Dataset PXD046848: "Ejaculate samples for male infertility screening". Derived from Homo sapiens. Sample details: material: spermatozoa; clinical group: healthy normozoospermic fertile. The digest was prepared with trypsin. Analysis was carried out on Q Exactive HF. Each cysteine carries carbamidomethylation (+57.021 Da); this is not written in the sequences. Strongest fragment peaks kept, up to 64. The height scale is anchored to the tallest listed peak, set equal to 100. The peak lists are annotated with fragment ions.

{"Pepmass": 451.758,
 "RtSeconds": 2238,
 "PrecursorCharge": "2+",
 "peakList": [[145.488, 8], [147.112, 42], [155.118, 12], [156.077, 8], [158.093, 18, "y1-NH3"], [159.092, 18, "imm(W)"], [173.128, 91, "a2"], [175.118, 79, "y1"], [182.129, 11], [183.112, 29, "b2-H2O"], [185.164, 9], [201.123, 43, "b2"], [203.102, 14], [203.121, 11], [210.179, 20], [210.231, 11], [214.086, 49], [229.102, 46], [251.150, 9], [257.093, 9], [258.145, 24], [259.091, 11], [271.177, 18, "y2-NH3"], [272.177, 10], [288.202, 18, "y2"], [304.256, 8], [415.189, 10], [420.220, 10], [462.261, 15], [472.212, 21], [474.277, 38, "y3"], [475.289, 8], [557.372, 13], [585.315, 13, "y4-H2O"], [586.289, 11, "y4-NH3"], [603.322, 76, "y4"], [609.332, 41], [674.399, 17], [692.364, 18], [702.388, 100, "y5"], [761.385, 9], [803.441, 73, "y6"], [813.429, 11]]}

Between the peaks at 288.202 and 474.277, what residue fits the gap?
The difference is 186.075, which corresponds to tryptophan (W), residue mass 186.079.

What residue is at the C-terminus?
Arginine [R].

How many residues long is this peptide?
7 residues long.

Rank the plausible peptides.
VTVEWLR [0.99]

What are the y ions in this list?
y1, y2, y3, y4, y5 and y6.